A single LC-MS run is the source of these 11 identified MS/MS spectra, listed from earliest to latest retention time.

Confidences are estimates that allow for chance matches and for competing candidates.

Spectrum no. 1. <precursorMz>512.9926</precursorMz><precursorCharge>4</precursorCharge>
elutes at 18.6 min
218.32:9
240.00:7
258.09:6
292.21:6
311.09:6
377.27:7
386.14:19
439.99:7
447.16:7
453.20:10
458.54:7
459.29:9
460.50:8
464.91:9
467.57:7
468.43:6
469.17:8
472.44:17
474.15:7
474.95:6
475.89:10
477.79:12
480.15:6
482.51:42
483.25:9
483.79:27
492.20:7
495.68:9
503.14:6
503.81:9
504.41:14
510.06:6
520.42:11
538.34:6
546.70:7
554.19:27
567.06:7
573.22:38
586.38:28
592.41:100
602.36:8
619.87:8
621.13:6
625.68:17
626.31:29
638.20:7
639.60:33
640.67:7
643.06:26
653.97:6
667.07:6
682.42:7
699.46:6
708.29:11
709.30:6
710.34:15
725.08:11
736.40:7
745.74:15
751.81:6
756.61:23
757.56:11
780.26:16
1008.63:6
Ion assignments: y2 +AK (218.32), y4 +PA (386.14), y9 (699.46), y10 +G (756.61), y12++ +GH (475.89), y13++ +G (504.41), y16++ +GNV (639.60), y17++ +H (708.29), y19++ +GS (780.26), y21+++ +GT (573.22), y22+++ +G (592.41), y23+++ +T (625.68), y9-NH3 (682.42), b11++ or y17+++ (472.44), y20+++ or y14++ (554.19), y10 M+1 (757.56)
Top candidate: SSTGGTGSHGNVGGHGGGAGAPAAK
ID confidence: confident
Other possibilities: n/a
Chemical formula: C81H129N31O32
Mass error: -0.3 ppm
Backbone bonds with an ion: 12 of 24
Specificity: one end was not made by the enzyme

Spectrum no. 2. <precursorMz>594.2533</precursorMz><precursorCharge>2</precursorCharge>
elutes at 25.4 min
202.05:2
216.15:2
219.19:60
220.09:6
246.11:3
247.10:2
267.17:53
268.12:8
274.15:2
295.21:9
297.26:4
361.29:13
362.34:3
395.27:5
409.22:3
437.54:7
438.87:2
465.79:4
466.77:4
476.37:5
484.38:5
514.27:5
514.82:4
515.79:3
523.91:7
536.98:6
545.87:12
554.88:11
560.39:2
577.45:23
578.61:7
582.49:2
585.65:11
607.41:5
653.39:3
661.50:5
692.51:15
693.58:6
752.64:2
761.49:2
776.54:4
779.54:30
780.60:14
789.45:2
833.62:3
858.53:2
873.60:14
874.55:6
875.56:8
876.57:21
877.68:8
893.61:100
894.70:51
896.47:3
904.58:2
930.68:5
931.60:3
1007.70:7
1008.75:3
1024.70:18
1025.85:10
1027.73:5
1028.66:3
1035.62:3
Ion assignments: y3 +SVR (361.29), y4 +D (476.37), y5 +T (577.45), y6 +D (692.51), y7 +S (779.54), y8 +N (893.61), y9 +M (1024.70), b2 +YM (295.21), b3 +N (409.22), y5-NH3 (560.39), y7-H2O (761.49), y8-H2O (875.56), y8-NH3 (876.57), b8-H2O (896.47), a2 (267.17), prec-H2O++ (585.65), y3 M+1 (362.34), y5 M+1 (578.61), y6 M+1 (693.58), y7 M+1 (780.60), y8-NH3 M+1 (877.68), y8 M+1 (894.70), y9 M+1 (1025.85)
Top candidate: YMNSDTDSVR
ID confidence: confident
Other possibilities: n/a
Chemical formula: C47H74N14O20S
Mass error: -0.3 ppm
Backbone bonds with an ion: 7 of 9
Specificity: one end was not made by the enzyme

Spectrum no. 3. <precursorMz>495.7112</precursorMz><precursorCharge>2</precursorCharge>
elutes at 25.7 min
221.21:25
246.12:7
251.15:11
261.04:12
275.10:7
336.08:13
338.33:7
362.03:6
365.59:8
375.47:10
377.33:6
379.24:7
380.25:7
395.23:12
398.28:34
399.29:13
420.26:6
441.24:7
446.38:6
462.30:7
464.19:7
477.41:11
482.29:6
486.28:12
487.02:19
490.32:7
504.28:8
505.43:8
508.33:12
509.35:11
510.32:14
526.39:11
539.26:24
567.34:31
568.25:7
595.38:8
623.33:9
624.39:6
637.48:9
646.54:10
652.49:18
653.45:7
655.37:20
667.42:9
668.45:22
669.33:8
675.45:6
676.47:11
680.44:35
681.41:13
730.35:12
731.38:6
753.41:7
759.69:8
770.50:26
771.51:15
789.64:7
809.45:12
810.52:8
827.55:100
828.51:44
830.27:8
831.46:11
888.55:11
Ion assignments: y2 +LE (261.04), y3 +H (398.28), y4 +Q (526.39), y5 +E (655.37), y6 +D (770.50), y7 +G (827.55), b2 +YG (221.21), b3 +D (336.08), b6 +EQH (730.35), y4-H2O (508.33), y6-NH3 (753.41), y7-H2O (809.45), prec-H2O++ (487.02), y3 M+1 (399.29), b6 M+1 (731.38), y6 M+1 (771.51), y7 M+1 (828.51)
Top candidate: YGDEQHLE
ID confidence: confident
Other possibilities: n/a
Chemical formula: C42H59N11O17
Mass error: -1.2 ppm
Backbone bonds with an ion: 6 of 7
Specificity: one end was not made by the enzyme

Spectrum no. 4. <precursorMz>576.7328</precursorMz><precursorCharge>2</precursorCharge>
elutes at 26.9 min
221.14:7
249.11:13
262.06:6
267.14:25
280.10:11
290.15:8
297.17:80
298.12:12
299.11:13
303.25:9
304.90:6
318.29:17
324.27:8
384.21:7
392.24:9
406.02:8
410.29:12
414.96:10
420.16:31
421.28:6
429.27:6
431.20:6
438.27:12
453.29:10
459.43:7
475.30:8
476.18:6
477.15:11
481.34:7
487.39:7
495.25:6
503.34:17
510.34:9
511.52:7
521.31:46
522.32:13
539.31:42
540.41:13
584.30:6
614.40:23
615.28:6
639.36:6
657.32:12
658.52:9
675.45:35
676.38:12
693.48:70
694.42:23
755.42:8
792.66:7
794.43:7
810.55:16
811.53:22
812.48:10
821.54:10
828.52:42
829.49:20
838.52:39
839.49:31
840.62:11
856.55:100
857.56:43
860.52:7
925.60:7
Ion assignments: y2 +YD (297.17), y5 +PGY (614.40), y7 +NT (829.49), b2 +EH (267.14), b3 +G (324.27), b4 +N (438.27), b5 +T (539.31), b7 +PG (693.48), b8 +Y (856.55), b9++ +Y (510.34), b5-H2O (521.31), b7-H2O (675.45), b8-H2O (838.52), a4 (410.29), b5 M+1 (540.41), y5 M+1 (615.28), b7 M+1 (694.42), b8 M+1 (857.56)
Top candidate: EHGNTPGYYD
ID confidence: confident
Other possibilities: n/a
Chemical formula: C50H65N13O19
Mass error: -0.8 ppm
Backbone bonds with an ion: 7 of 9
Specificity: one end was not made by the enzyme

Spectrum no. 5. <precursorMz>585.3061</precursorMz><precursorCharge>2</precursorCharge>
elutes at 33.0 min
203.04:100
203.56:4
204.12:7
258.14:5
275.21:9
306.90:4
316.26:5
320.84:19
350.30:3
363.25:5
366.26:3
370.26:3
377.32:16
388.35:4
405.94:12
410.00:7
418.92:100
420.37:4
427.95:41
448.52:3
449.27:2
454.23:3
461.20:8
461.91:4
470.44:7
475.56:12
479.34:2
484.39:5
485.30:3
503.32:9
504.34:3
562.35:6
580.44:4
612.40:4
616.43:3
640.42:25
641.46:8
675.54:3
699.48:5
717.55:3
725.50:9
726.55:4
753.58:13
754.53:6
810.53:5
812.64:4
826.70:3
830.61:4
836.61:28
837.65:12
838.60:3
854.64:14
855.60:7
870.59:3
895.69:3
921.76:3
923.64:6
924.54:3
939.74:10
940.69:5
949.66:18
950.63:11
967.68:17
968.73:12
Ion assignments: y2 +PS (203.04), y3 +I (316.26), y8 (895.69), b2 +HH (275.21), b3 +I (388.35), b4 +D (503.32), b5 +H (640.42), b5++ (320.84), b6 +I (753.58), b6++ (377.32), b7 +T (854.64), b7++ (427.95), b8 +I (967.68), b3-H2O (370.26), b7-H2O (836.61), b7-H2O++ (418.92), b8-H2O (949.66), a6 (725.50), b4 M+1 (504.34), b5 M+1 (641.46), b6 M+1 (754.53), b7-H2O M+1 (837.65), b7 M+1 (855.60), b8-H2O M+1 (950.63), b8 M+1 (968.73)
Top candidate: HHIDHITIPS
ID confidence: confident
Other possibilities: n/a
Chemical formula: C52H80N16O15
Mass error: -1.1 ppm
Backbone bonds with an ion: 7 of 9
Specificity: one end was not made by the enzyme

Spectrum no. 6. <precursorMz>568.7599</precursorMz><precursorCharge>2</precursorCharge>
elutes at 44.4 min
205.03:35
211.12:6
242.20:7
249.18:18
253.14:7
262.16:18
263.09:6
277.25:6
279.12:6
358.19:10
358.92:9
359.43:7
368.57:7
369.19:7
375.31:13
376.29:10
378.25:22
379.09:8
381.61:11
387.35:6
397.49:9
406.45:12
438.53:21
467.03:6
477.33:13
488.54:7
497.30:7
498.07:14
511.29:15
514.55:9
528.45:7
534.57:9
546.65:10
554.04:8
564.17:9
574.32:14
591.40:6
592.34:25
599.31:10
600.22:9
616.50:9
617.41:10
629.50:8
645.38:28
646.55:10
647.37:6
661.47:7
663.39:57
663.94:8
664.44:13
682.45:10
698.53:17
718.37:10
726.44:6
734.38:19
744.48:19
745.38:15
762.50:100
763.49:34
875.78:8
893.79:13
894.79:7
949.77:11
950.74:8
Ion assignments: y2 +AD (205.03), y3 +G (262.16), y4 +I (375.31), b2 +TM(+15.99) (249.18), b3 +E (378.25), b4 +V (477.33), b5 +D (592.34), b6 +A (663.39), b7 +V (762.50), b5-H2O (574.32), b6-H2O (645.38), b7-H2O (744.48), b3 M+1 (379.09), b6-H2O M+1 (646.55), b7 M+1 (763.49)
Top candidate: TM(+15.99)EVDAVIGAD
ID confidence: confident
Other possibilities: n/a
Chemical formula: C46H77N11O20S
Mass error: -1.3 ppm
Backbone bonds with an ion: 8 of 10
Source protein: Geranylgeranyl diphosphate reductase, chloroplastic (CHLP, Q9CA67)
Taxon: Arabidopsis thaliana
Specificity: one end was not made by the enzyme

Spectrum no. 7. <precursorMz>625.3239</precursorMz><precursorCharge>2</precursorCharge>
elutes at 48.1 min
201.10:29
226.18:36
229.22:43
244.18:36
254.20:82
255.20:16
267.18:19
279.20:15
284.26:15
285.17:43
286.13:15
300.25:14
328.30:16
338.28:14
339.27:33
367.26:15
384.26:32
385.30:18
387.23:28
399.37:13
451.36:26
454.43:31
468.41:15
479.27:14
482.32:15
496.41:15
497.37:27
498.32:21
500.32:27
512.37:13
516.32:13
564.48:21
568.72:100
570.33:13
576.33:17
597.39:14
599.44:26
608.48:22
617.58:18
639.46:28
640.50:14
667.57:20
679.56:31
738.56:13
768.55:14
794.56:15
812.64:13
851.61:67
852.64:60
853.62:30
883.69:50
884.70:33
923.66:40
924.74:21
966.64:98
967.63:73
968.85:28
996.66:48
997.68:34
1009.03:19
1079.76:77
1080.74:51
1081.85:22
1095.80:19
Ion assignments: y2 +EH (285.17), y3 +V (384.26), y4 +L (497.37), y6 +AA (639.46), y7 +E (768.55), y8 +D (883.69), y9 +I (996.66), y10 +V (1095.80), b3 +GPV (254.20), b4 +I (367.26), b5 +D (482.32), y2-H2O (267.18), y4-H2O (479.27), a3 (226.18), y6 M+1 (640.50), y8 M+1 (884.70), y9 M+1 (997.68)
Top candidate: GPVIDEAALVEH
ID confidence: confident
Other possibilities: n/a
Chemical formula: C55H88N14O19
Mass error: -1.4 ppm
Backbone bonds with an ion: 8 of 11
Specificity: one end was not made by the enzyme

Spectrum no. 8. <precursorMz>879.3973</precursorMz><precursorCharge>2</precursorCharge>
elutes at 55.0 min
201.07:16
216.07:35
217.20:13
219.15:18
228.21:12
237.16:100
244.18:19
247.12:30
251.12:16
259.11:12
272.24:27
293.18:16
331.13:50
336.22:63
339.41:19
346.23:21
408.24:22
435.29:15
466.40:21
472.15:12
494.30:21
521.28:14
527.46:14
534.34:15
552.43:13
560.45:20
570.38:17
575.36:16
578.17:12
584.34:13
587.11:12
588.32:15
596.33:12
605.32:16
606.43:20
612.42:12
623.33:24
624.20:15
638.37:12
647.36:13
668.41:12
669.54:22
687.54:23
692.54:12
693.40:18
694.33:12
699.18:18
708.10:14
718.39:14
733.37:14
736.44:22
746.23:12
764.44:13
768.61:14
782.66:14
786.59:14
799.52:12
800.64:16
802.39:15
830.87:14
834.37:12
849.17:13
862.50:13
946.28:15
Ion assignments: y2 +M(+15.99)A (237.16), y3 +V (336.22), y4 +V (435.29), y5 +V (534.34), y7 +TG (692.54), b2 +SQ (216.07), b3 +D (331.13), b4 +Y (494.30), b5 +E (623.33), b6 +I (736.44), y2-H2O (219.15), b5-H2O (605.32), b6-H2O (718.39)
Top candidate: SQDYEIGDGTTGVVVM(+15.99)A
ID confidence: confident
Other possibilities: n/a
Chemical formula: C73H116N18O30S
Mass error: -1.4 ppm
Backbone bonds with an ion: 10 of 16
Specificity: one end was not made by the enzyme

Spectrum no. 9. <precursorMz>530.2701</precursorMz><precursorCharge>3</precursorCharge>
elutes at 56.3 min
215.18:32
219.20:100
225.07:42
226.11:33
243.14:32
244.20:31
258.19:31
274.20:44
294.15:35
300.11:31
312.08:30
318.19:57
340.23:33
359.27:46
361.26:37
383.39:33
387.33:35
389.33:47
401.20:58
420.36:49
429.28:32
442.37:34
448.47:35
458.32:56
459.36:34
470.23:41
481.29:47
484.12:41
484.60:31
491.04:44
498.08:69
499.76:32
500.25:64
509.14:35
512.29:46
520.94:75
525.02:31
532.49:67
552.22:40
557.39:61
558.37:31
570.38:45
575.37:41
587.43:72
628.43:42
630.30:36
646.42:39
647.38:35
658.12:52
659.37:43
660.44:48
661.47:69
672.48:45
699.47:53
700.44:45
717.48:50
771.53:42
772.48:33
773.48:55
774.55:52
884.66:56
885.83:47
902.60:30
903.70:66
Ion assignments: y3 +APA (258.19), y6 +GGG (429.28), y7 +A (500.25), y10 +SAD (773.48), b2 +FA (219.20), b3 +V (318.19), b4 +A (389.33), b6 +SV (575.37), b7 +A (646.42), b8 +A (717.48)
Top candidate: FAVASVAAVSADAGGGAPA
ID confidence: confident
Other possibilities: n/a
Chemical formula: C69H109N19O24
Mass error: -0.5 ppm
Backbone bonds with an ion: 10 of 18
Specificity: one end was not made by the enzyme

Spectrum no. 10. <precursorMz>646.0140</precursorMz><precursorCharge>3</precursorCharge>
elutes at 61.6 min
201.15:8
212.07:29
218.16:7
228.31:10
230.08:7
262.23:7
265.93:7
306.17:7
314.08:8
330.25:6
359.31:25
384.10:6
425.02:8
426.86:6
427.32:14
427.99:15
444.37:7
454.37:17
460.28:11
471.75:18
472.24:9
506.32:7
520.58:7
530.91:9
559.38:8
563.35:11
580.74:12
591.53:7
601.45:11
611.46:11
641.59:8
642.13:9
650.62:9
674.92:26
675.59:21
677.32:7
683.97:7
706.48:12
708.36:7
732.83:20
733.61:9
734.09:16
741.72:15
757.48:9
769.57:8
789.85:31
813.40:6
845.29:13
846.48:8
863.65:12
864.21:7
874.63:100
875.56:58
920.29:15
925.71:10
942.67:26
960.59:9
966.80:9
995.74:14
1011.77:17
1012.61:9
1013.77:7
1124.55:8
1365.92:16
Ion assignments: y7 (706.48), y9 +PA (874.63), y10 +H (1011.77), y10++ (506.32), y11 +L (1124.55), y13 +QL (1365.92), y15++ +IV (789.85), y17++ +NF (920.29), b2 +PN (212.07), b3 +F (359.31), b4 +I (472.24), b8 (925.71), b10++ +HP (580.74), b16++ (845.29), b4-H2O (454.37), a4 (444.37), y9 M+1 (875.56), y10 M+1 (1012.61)
Top candidate: PNFIVQLLHPAAANSDTK
ID confidence: confident
Other possibilities: n/a
Chemical formula: C87H138N24O26
Mass error: -0.6 ppm
Backbone bonds with an ion: 11 of 17

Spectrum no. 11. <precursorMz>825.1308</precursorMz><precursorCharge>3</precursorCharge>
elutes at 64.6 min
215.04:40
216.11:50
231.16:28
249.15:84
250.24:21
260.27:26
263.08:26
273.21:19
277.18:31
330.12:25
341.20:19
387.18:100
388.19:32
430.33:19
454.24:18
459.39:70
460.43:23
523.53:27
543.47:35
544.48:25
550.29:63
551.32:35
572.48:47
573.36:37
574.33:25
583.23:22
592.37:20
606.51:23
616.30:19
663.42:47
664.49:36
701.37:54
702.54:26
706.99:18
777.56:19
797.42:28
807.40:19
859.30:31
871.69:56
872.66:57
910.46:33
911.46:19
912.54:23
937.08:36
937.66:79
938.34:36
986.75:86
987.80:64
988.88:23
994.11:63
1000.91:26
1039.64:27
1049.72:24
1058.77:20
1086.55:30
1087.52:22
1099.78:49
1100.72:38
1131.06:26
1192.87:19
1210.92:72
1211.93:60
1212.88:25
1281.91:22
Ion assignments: y2 +LK (260.27), y4 +GI (430.33), y5 +I (543.47), y10 (1000.91), y12 +PI (1210.92), y13 +A (1281.91), y19++ (937.08), y22++ +GQI (1086.55), b2 +TN (216.11), y9-NH3 (912.54), b6-H2O (583.23), y6++ or b7++ (330.12), y17++ or b18++ (859.30), b12 or y12-H2O (1192.87), y12 M+1 (1211.93)
Top candidate: TNSGQIGVLANHAPIATAVDIGILK
ID confidence: fairly confident
Other possibilities: n/a
Chemical formula: C109H185N31O34
Mass error: +0.2 ppm
Backbone bonds with an ion: 9 of 24
Source protein: ATP synthase epsilon chain, chloroplastic (atpE, P09468)
Taxon: Arabidopsis thaliana
Specificity: one end was not made by the enzyme

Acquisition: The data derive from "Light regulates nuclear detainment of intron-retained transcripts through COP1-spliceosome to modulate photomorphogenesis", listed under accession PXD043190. The biological source of the sample is Arabidopsis thaliana. The digestion used trypsin. Fragmentation by HCD; spectra measured on Orbitrap Fusion. MS2 resolution: low (0.5 m/z tolerance).